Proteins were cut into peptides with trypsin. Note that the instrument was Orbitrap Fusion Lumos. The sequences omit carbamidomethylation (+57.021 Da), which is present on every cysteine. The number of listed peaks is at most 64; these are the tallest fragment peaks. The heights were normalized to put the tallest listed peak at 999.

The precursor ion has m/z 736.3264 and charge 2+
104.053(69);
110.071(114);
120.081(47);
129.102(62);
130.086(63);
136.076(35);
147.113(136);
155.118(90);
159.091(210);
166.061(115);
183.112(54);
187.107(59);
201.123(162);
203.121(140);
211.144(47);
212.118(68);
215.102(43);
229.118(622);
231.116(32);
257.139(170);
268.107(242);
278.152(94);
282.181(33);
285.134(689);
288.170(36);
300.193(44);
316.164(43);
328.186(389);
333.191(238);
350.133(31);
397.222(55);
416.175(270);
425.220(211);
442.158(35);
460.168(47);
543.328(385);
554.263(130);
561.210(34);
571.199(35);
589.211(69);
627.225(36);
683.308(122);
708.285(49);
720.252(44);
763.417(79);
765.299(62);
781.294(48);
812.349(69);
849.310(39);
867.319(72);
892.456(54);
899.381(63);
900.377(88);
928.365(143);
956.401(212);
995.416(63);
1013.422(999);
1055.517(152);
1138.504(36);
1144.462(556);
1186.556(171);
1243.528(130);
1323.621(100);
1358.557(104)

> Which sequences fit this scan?
IDVMGGSEEEFMK
Estimated confidence: 0.99

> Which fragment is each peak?
147.113 y1; 278.152 y2; 425.220 y3; 554.263 y4; 683.308 y5; 812.349 y6; 899.381 y7; 956.401 y8; 1013.422 y9; 1144.462 y10; 1243.528 y11; 1358.557 y12; 229.118 b2; 328.186 b3; 129.102 y1-H2O; 130.086 y1-NH3; 995.416 y9-H2O; 900.377 b9-H2O; 201.123 a2; 300.193 a3; 187.107 int(DV-CO); 203.121 int(VM-CO); 215.102 int(DV); 231.116 int(VM); 104.053 imm M; 120.081 imm F